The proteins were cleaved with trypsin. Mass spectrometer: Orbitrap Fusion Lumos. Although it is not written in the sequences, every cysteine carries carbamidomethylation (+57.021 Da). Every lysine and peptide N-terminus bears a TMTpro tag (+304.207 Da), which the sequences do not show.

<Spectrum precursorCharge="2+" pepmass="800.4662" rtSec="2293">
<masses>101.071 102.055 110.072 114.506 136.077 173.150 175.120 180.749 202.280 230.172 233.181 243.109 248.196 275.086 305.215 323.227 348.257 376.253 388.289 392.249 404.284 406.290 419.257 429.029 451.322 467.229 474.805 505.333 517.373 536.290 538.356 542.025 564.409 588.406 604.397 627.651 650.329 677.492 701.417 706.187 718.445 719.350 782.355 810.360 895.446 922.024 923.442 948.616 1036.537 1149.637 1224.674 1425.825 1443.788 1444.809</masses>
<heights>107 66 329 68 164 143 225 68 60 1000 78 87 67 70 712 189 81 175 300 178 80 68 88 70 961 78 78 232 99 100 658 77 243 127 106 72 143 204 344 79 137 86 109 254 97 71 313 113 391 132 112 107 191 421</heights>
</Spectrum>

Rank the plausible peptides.
1. ACNCLLLK | very strong, 99%

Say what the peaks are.
305.215 -> whole tag, 348.257 -> a1, 376.253 -> b1, 451.322 -> y1, 536.290 -> b2, 564.409 -> y2, 650.329 -> b3, 677.492 -> y3, 810.360 -> b4, 895.446 -> a5, 923.442 -> b5, 1036.537 -> b6, 1224.674 -> y7

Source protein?
Gamma-enolase (Eno2, P17183), residues 336 to 343 (shared; other genes: 1).

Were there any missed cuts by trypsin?
None were missed.

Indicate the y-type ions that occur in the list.
y1, y2, y3 and y7.